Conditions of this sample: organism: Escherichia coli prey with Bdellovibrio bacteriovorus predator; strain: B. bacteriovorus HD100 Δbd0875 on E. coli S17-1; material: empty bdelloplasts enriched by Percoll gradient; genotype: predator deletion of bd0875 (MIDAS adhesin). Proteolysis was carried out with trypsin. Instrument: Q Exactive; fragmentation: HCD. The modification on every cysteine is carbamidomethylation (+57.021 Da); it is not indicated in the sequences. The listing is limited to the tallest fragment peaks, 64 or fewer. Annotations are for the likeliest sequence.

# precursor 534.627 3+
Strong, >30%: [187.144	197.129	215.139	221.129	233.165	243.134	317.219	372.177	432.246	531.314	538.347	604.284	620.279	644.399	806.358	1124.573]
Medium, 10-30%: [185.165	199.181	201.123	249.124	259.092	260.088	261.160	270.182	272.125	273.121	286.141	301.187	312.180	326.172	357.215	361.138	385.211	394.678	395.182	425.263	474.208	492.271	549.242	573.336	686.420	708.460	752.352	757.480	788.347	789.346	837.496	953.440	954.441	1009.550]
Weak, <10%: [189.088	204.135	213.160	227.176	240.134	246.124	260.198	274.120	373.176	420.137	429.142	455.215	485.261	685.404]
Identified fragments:
| m/z | ion |
|---|---|
| 260.198 | y2 |
| 317.219 | y3 |
| 432.246 | y4 |
| 531.314 | y5 |
| 644.399 | y6 |
| 757.480 | y7 |
| 243.134 | b2 |
| 372.177 | b3 |
| 485.261 | b4 |
| 215.139 | a2 |
| 260.088 | internal SGD |
| 272.125 | internal VDG |
| 286.141 | internal GDL |
| 361.138 | internal TSGD |
| 385.211 | internal IVDG |
Putative IDs:
1. LEEITSGDLIVDGLK [99%]
Calculated mass: 1600.8560 Da | Backbone bonds with an ion: 9 of 14 | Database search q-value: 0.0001